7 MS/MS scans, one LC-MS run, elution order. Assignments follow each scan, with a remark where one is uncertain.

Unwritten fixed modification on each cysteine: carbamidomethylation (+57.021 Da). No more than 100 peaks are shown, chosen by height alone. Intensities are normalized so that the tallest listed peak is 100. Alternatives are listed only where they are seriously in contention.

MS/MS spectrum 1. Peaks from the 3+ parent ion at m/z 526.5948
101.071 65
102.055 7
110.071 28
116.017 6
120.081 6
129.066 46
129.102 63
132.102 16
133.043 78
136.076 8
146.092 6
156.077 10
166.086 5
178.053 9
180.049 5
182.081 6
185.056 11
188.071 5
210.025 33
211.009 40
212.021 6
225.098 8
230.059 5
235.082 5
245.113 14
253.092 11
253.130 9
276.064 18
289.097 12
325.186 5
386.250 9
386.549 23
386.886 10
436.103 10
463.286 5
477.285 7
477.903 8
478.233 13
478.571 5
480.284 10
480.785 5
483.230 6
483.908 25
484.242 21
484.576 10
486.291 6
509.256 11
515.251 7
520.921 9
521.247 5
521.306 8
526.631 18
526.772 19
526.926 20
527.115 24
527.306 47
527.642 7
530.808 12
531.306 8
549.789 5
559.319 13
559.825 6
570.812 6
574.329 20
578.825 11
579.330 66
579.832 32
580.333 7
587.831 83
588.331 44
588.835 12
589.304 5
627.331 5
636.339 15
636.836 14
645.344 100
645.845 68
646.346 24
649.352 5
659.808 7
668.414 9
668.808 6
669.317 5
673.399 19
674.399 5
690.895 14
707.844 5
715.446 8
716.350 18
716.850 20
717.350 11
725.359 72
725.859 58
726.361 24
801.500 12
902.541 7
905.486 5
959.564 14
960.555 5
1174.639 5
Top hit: GACDGGTGTKVRQGTL - 99%
Chemical formula: C62H108N22O24S | Mass error: -0.1 ppm | Order not fixed by the main ion series: G1-A2, R12-T15
Interpreted peaks:
y13^2+ 645.344
y12^2+ 587.831
C(cam) immonium 133.043
y14^2+ 725.359
y13^2+ isotope 645.845
a2 101.071
y14^2+ isotope 725.859
b2 129.066
y12^2+ isotope 588.331
y14^3+ 483.908
y14^2+ 2nd isotope 726.361
y13^2+ 2nd isotope 646.346
y14^3+ isotope 484.242
y14-NH3^2+ 716.850
y5 574.329
y6 673.399
y14-H2O^2+ 716.350
int. CD 276.064
y1 132.102
y13-H2O^2+ 636.339
y13-H2O^2+ isotope 636.836
y9 959.564
y11^2+ 559.319
b3 289.097
y7 801.500
y12^2+ 2nd isotope 588.835
y10^2+ 530.808
y14-NH3^2+ isotope 717.350
y12-H2O^2+ 578.825
y9^2+ 480.284
y14^3+ 2nd isotope 484.576
prec-NH3^3+ 520.921
y10^2+ isotope 531.306
y8 902.541
y11^2+ isotope 559.825
y9^2+ isotope 480.785
y6 isotope 674.399

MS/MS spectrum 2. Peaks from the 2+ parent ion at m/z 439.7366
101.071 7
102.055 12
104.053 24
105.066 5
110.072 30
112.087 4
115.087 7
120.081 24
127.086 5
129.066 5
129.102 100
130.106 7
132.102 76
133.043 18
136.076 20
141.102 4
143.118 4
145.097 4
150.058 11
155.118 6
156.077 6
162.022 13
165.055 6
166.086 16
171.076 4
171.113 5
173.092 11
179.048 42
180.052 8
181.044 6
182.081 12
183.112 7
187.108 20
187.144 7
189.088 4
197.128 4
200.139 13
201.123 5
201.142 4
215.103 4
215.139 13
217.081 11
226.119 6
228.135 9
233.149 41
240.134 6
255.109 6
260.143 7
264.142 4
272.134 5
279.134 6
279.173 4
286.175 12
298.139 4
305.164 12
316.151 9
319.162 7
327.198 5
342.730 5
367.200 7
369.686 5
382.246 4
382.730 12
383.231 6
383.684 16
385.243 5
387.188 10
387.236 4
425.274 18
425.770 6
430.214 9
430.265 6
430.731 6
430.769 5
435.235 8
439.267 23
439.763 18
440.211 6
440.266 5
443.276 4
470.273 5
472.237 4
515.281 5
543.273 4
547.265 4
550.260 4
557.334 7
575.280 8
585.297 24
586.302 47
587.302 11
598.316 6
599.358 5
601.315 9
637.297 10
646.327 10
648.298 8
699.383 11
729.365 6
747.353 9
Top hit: not identified

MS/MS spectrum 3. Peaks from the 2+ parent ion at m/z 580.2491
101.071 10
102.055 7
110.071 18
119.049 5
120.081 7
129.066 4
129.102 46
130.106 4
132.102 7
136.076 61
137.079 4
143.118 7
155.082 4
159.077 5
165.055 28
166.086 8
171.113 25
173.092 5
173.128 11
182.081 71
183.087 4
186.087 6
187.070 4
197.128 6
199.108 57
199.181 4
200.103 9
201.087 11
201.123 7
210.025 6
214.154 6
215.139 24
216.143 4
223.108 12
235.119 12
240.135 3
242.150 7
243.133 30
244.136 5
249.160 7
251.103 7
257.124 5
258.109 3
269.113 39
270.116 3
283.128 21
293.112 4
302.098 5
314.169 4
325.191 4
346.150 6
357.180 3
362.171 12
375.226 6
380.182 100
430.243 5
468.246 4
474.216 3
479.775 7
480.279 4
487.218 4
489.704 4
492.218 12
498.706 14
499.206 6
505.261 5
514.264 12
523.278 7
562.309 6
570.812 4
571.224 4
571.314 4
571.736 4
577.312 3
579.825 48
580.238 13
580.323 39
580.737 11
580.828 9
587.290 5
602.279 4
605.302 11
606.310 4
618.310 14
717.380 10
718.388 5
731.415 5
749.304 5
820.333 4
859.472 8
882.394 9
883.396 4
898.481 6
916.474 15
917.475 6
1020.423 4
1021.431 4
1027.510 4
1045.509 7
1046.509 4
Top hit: VAGQYDDAASY - 90%
Chemical formula: C50H70N12O20 | Mass error: +0.6 ppm | Order not fixed by the main ion series: V1-A2, G3-D7
Interpreted peaks:
y1 182.081
Y immonium 136.076
y2 269.113
b2 171.113
Q immonium 101.071
a2 143.118
y2-H2O 251.103
b7 749.304
int. AGQ 257.124
int. DDA 302.098
Y immonium isotope 137.079
prec-NH3^2+ 571.736
y2 isotope 270.116
int. DAA 258.109

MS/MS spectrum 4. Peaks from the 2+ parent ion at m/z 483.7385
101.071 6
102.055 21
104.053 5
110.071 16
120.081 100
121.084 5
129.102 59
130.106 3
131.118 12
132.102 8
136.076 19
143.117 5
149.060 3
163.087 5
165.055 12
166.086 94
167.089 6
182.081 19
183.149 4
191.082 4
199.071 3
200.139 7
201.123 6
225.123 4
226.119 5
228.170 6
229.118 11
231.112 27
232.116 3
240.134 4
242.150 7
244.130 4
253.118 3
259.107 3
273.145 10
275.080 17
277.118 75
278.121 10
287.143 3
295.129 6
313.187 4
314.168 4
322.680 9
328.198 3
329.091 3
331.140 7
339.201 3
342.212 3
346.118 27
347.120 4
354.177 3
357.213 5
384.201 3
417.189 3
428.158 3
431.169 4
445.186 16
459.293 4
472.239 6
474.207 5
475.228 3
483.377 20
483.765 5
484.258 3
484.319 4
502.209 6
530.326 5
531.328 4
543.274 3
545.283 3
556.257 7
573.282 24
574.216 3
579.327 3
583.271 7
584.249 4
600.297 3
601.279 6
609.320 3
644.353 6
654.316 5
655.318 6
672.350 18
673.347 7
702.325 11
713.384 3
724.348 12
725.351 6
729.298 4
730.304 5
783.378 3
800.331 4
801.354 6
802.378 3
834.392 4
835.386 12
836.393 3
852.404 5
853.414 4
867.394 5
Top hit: VKNCAVEF - 90%
Chemical formula: C42H67N11O13S | Mass error: -1.7 ppm | Order not fixed by the main ion series: C4-A5
Interpreted peaks:
F immonium 120.081
y1 166.086
y2-H2O 277.118
int. NCA 346.118
b5 573.282
E immonium 102.055
b6 672.350
int. NCAV 445.186
y2-H2O isotope 278.121
int. CAV 331.140
b5-NH3 556.257
b6-NH3 655.318
y2 295.129
y1 isotope 167.089
a6 644.353
b2 228.170
F immonium isotope 121.084
y7 867.394
int. NCA isotope 347.120
prec-NH3^2+ 475.228
b7-H2O 783.378
b5^2+ 287.143
a5 545.283
b3 342.212
Likely co-fragmented peptide: IQDKLDAY, 2+, precursor 483.25. Ions: y1 182.081, b2 242.150, y2 253.118, y5 609.320, b6 713.384, y6 724.348, y7 852.404

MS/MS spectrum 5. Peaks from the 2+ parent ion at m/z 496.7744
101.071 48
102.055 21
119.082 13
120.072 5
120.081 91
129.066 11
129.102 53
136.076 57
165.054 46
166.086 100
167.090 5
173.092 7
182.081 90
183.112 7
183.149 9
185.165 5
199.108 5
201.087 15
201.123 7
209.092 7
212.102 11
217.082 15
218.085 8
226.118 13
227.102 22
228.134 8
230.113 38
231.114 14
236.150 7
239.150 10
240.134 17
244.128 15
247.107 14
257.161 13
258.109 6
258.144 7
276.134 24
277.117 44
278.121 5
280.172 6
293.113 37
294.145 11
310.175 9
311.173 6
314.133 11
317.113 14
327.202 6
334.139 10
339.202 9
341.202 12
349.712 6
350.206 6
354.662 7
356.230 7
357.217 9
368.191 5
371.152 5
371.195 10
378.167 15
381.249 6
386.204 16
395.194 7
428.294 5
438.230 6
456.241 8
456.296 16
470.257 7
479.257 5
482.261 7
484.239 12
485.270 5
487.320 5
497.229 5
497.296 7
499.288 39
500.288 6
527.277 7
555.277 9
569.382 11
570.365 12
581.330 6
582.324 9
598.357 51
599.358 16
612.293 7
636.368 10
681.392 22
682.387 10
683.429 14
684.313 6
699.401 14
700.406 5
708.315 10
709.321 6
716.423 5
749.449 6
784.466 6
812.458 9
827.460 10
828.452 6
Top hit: KQEIVTQF - 95%
Chemical formula: C45H73N11O14 | Mass error: +0.4 ppm | Order not fixed by the main ion series: K1-Q2
Interpreted peaks:
y1 166.086
F immonium 120.081
b5 598.357
Q immonium 101.071
y2-NH3 277.117
b4 499.288
y2-H2O 276.134
b6-H2O 681.392
E immonium 102.055
b2-NH3 240.134
b3 386.204
b5 isotope 599.358
y3-NH3 378.167
b6 699.401
b2 257.161
a5 570.365
b6-H2O^2+ 341.202
y2 294.145
int. QEI 371.195
b7 827.460
b2-H2O 239.150
y3 395.194
b4-NH3 482.261
b6^2+ 350.206
b5-NH3 581.330
b4 isotope 500.288
y2-NH3 isotope 278.121
b3-H2O 368.191
b6 isotope 700.406
y1 isotope 167.090

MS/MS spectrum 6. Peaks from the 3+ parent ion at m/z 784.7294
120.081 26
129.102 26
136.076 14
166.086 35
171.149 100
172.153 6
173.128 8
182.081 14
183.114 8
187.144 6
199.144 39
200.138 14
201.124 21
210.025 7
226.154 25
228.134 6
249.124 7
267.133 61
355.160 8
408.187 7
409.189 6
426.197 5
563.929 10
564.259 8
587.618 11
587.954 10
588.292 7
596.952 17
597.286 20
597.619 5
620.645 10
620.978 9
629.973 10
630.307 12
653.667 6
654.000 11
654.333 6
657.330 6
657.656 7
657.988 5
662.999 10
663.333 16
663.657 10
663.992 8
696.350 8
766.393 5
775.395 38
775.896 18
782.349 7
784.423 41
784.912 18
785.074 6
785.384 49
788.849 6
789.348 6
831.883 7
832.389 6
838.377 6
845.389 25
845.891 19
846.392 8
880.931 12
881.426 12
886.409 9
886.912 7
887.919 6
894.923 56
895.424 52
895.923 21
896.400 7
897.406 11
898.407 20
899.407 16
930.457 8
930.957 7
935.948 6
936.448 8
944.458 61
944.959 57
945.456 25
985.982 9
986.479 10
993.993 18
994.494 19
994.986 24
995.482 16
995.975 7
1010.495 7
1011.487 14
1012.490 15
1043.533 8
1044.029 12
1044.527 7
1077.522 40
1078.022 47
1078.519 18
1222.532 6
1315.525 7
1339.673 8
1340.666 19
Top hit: unknown

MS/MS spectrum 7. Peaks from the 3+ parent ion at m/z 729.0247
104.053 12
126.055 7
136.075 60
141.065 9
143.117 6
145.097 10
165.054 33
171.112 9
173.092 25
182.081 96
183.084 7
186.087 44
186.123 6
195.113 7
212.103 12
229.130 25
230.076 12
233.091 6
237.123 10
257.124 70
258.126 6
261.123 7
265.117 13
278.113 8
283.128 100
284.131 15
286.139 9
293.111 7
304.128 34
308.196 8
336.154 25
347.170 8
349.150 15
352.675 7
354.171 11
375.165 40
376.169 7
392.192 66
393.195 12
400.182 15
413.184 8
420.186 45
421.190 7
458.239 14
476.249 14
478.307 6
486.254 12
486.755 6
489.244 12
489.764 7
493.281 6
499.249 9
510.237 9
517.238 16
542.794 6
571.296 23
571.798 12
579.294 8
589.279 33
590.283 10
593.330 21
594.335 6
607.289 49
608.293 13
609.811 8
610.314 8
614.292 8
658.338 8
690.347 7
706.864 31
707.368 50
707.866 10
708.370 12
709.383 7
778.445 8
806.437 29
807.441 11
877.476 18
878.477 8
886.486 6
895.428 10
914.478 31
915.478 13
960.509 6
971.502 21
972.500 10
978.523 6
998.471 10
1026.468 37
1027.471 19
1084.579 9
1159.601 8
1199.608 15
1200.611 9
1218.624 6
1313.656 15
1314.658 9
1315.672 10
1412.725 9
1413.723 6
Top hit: GGAAYPPPPSMPPIGLDNVATY - 90%
Chemical formula: C100H149N23O30S | Mass error: -1.8 ppm | Order not fixed by the main ion series: G1-A3, P8-S10, P12-A20
Interpreted peaks:
y2 283.128
y1 182.081
b4 257.124
a5 392.192
Y immonium 136.075
int. PPPPSM 607.289
b5 420.186
b3 186.087
b11 1026.468
a4 229.130
y3-H2O 336.154
int. PPIGLD 593.330
b11 isotope 1027.471
b6 517.238
int. GLDN 400.182
y2 isotope 284.131
int. PPPPS 476.249
int. PPPPSM isotope 608.293
y2-H2O 265.117
M immonium 104.053
a6 489.244
a5 isotope 393.195
a11 998.471
b10 895.428
int. GLD 286.139
int. PPPSM 510.237
int. PPI 308.196
b7 614.292
int. PIGLDN 610.314
int. PPSM 413.184
y11 1159.601
y1 isotope 183.084
b5 isotope 421.190
b4 isotope 258.126
int. PPIGLD isotope 594.335

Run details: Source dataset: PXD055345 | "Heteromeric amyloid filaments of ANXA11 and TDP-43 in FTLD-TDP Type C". Biological source: Homo sapiens. Experimental condition: material: prefrontal cortex, sarkosyl-insoluble filament extract; clinical group: FTLD-TDP type C; extract: sarkosyl-insoluble, chymotrypsin digest; fraction: 1. Cleavage enzyme: chymotrypsin. Measured on Q Exactive Plus (HCD).